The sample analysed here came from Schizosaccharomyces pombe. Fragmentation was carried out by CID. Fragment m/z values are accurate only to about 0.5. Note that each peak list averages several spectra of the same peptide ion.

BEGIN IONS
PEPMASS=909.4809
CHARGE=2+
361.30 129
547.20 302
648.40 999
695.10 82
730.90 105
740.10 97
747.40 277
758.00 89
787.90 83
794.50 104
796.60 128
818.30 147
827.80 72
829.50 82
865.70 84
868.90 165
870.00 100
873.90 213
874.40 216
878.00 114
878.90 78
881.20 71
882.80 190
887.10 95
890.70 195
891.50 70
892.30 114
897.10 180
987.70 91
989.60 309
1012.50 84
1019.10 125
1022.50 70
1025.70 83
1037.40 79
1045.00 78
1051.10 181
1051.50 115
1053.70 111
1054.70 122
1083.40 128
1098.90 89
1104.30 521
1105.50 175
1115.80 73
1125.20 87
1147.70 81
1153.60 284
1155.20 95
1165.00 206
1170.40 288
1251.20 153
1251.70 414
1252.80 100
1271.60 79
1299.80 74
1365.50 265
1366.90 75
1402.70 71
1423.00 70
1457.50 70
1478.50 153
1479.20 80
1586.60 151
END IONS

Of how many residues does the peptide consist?
Number of residues: 16.

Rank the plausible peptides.
LLILNFDGNAVTWEGR (confidence 99%)

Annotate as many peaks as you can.
361.30 y3+
547.20 y4+
648.40 y5+
747.40 y6+
818.30 y7+
989.60 y9+
1104.30 y10+
1251.70 y11+
1365.50 y12+
1478.50 y13+
796.60 y14++
829.50 b7+
1170.40 b11+
1271.60 b12+
1457.50 b13+
1586.60 b14+
1153.60 b11-NH3+
1105.50 y10+ M+1
1252.80 y11+ M+1

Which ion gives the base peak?
The ion y5+ accounts for m/z 648.40: the last 5 residues (TWEGR), charge 1+.